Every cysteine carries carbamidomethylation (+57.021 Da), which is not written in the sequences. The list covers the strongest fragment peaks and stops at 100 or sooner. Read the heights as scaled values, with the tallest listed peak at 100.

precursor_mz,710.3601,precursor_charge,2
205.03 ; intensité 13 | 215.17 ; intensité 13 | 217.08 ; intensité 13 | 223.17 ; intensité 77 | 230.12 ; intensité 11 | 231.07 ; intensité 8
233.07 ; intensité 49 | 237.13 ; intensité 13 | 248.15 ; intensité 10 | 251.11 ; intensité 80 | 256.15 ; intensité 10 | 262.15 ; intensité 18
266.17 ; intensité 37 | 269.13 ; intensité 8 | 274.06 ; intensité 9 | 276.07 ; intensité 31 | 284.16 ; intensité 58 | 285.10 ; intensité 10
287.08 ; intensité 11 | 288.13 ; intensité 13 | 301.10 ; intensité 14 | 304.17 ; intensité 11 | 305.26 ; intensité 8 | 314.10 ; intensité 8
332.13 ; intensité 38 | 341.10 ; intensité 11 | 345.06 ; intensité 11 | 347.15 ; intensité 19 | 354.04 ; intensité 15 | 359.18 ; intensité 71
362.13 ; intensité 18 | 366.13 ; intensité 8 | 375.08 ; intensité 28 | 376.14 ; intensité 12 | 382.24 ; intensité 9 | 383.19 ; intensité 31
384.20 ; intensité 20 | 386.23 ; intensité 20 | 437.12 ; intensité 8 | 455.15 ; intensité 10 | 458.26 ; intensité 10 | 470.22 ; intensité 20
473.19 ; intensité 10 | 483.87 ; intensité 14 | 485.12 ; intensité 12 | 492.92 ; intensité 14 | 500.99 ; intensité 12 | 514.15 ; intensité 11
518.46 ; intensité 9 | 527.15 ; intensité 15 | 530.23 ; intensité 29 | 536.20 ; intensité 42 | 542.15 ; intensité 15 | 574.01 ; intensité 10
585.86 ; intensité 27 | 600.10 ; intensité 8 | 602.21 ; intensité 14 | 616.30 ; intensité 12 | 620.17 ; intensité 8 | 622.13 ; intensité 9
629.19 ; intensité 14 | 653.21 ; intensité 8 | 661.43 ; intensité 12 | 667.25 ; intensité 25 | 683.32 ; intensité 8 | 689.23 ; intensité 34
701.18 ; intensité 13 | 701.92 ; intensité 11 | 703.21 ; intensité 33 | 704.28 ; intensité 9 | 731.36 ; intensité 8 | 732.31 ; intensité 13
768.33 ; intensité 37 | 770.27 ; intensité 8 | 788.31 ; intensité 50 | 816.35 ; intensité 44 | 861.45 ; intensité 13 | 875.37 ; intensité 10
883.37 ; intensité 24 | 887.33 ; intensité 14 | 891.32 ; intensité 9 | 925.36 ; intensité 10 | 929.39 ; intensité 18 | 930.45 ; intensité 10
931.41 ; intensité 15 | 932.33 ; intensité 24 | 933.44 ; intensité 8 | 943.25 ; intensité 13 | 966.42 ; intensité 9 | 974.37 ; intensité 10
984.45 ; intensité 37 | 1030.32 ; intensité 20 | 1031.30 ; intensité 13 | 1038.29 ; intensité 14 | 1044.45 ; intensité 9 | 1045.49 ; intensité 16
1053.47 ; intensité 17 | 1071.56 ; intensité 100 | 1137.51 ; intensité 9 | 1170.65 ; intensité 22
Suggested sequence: GFGGATLLSEQPDK, probability 0.90
Modifications: none
Theoretical neutral mass: 1418.7042 Da
Precursor mass error: +1.0 ppm
Matched intensity: 18%
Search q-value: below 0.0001
Source protein: Putative ring-cleaving dioxygenase MhqO (mhqO, P96693)
Species: Bacillus subtilis
Observed mass: 1418.706 Da
Peak identities: 359.18: y3+, 616.30: y5+, 703.21: y6+, 816.35: y7+, 929.39: y8+, 1030.32: y9+, 205.03: b2+, 341.10: y3-H2O+, 470.22: y4-NH3+, 301.10: b4-H2O+, 473.19: b6-H2O+, 1044.45: b11-NH3+, 362.13: a5+, 262.15: y2+ or b3+, 701.18: p-H2O++, 704.28: y6+ M+1, 930.45: y8+ M+1, 1031.30: y9+ M+1

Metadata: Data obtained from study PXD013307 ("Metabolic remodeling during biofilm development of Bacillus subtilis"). Sampled organism(s): Bacillus subtilis subsp. subtilis NCIB 3610 = ATCC 6051 = DSM 10. Experimental condition: strain: NCIB 3610; material: pellicle biofilm cells; time: 28 h. Digested with trypsin. Fragmented using HCD. Fragment m/z values are accurate only to about 0.5.